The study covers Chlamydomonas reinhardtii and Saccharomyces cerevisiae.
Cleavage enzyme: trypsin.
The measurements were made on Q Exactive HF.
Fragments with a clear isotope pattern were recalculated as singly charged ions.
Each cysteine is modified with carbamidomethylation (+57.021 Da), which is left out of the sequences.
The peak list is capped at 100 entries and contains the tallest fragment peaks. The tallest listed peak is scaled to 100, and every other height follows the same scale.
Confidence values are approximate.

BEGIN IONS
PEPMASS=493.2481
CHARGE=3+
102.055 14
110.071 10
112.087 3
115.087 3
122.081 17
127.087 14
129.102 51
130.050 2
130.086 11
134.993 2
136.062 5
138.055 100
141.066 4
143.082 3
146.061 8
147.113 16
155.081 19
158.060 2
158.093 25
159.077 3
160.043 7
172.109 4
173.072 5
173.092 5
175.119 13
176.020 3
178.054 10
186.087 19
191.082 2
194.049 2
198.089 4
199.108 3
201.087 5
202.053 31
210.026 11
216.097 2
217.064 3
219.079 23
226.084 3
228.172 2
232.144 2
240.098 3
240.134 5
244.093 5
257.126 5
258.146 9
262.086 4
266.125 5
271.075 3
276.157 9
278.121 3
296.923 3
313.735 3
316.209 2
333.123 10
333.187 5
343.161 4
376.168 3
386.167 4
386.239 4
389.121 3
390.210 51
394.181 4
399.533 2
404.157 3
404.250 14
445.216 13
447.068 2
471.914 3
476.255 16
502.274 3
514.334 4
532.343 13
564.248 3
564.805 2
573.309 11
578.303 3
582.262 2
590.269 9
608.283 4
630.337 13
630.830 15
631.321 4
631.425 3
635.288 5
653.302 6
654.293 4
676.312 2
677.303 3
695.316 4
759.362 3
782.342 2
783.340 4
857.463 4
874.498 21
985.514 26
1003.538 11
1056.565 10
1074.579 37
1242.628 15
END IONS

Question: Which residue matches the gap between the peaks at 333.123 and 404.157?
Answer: Gap 71.034: alanine (A), residue mass 71.037.

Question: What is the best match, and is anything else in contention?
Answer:
1) AM(+15.99)NAAENEVKKEK (0.99)

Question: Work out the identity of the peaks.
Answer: immonium E = 102.06, y1-H2O = 129.10, y1-NH3 = 130.09, y1 = 147.11, b2-CH4SO = 155.08, a2 = 191.08, b2 = 219.08, NAA internal = 257.13, y2-H2O = 258.15, y2 = 276.16, y5++ = 316.21, b3 = 333.12, NEV internal = 343.16, NAAE internal = 386.17, y3-H2O = 386.24, b4 = 404.16, y3 = 404.25, prec-CH4SO+++ = 471.91, y8++ = 502.27, y4-H2O = 514.33, y4 = 532.34, y10-NH3++ = 564.81, y10++ = 573.31, y11++ = 630.34, y7-NH3 = 857.46, y7 = 874.50, y8 = 1003.54, y9-H2O = 1056.57, y9 = 1074.58, y11-NH3 = 1242.63

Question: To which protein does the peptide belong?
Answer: Sphingolipid C4-hydroxylase SUR2 (SUR2, P38992, Saccharomyces cerevisiae), residues 337 to 349.

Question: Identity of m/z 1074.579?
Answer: For m/z 1074.579, the assignment is y9: the last 9 residues (AENEVKKEK), charge 1+.

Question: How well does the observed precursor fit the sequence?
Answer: The mass error is -1.2 ppm, as the calculated m/z is 493.2487.

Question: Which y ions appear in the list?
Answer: y1, y2, y3, y4, y5, y7, y8, y9, y10 and y11.